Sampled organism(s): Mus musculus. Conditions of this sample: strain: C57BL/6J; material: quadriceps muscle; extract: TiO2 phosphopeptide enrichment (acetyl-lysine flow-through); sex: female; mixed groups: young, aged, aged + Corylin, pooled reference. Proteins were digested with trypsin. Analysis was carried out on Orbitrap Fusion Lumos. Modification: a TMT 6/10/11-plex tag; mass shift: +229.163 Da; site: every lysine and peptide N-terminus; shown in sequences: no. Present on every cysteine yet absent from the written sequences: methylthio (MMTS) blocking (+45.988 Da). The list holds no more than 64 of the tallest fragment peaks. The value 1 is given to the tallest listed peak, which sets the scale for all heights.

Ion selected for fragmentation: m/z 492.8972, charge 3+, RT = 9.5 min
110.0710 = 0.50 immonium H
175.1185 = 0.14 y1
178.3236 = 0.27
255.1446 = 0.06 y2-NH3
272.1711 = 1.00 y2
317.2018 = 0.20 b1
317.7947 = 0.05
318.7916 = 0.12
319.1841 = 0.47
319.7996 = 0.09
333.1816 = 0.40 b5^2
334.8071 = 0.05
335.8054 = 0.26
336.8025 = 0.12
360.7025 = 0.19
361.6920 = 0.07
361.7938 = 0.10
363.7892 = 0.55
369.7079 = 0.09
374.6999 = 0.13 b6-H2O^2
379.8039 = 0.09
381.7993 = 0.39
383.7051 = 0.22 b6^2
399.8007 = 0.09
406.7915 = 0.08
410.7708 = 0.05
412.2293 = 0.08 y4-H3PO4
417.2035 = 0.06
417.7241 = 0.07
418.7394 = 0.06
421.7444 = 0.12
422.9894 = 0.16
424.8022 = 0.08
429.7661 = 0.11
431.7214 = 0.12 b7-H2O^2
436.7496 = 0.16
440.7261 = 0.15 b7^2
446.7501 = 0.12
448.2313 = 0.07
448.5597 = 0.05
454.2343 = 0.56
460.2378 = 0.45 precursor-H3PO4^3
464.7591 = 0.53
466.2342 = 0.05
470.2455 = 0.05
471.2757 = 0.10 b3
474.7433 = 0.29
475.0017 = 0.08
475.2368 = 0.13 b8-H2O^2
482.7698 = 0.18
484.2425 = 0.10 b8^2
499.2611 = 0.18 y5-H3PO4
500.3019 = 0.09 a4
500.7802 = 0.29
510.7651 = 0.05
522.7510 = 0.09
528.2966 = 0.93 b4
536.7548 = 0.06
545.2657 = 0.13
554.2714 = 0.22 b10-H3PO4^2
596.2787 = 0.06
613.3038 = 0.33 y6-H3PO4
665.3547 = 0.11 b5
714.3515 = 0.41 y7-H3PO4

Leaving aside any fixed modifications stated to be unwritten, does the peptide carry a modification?
Yes: phosphorylation on S10.

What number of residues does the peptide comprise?
12 residues long.

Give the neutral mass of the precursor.
It comes to 1475.670 Da, via (m/z − 1.00728) × 3.

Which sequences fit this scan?
SPGGHTNSAS[Phospho]PR [98%]

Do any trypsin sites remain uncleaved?
No missed cleavages.